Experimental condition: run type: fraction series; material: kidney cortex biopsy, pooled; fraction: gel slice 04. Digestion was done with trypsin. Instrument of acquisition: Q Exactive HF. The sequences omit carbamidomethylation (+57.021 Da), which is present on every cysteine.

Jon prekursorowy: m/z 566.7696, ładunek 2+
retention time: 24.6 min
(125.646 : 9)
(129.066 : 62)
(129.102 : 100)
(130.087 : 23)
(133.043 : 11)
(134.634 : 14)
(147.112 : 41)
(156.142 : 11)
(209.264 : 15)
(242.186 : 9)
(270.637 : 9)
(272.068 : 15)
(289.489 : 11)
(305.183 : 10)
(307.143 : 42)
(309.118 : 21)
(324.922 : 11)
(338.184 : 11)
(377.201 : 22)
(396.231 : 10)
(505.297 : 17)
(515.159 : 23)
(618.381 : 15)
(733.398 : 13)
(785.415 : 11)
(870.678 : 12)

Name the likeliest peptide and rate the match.
(-17.03)-QCQDLKTEK - high, 99%

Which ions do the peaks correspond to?
mz,ion
147.112,y1
377.201,y3
505.297,y4
618.381,y5
733.398,y6
272.068,b2
515.159,b4
129.102,y1-H2O
130.087,y1-NH3
133.043,imm. C(cam)

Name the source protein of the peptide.
Nuclear mitotic apparatus protein 1 (NUMA1, Q14980), residues 298 to 306.

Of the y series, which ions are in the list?
y1, y3, y4, y5 and y6.